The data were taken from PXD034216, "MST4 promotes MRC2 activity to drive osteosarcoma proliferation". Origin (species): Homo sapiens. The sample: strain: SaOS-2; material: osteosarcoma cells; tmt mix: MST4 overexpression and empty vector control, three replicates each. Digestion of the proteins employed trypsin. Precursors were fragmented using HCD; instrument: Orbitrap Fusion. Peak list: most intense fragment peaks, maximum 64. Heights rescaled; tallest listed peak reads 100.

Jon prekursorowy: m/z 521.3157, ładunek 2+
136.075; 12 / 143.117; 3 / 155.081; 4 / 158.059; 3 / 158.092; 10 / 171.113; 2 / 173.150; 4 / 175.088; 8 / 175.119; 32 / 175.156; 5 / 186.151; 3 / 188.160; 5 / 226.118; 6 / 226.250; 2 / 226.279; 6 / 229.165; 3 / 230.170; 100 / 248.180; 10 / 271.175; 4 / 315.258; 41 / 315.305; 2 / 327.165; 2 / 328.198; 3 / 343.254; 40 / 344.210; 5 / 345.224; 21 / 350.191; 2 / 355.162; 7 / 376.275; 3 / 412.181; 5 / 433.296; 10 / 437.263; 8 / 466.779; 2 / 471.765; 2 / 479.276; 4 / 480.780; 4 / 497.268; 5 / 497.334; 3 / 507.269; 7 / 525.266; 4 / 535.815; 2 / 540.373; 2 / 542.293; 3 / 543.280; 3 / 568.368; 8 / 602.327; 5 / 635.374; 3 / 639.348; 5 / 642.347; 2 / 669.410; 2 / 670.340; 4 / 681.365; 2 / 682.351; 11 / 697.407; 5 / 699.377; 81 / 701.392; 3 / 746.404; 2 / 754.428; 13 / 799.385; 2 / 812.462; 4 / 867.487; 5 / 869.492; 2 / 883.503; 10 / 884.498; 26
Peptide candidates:
1. (+229.16)-IPGAEGLR: 99%
Mods: a TMT 6/10/11-plex tag on the N-terminus; Molecular formula: C43[13C]4H81N12[15N]O13; Monoisotopic mass: 1040.6181 Da; Precursor error: -1.2 ppm; Species: Homo sapiens; Residues the ladder does not order: G3-A4
Marked peaks: whole tag = 230.170 | y7 = 699.377 | a1 = 315.258 | b1 = 343.254 | y1 = 175.119 | y3 = 345.224 | b6 = 754.428 | y7-NH3 = 682.351 | y1-NH3 = 158.092 | b4 = 568.368 | PGAE internal = 355.162 | PGA internal = 226.118 | b5 = 697.407 | y6 = 602.327 | PGAEG internal = 412.181 | PGAEGL internal = 525.266 | PG internal = 155.081 | y2-NH3 = 271.175 | GL-CO internal = 143.117 | y3-NH3 = 328.198 | GL internal = 171.113 | y7-H2O = 681.365 | y7++ = 350.191 | a5 = 669.410 | a4 = 540.373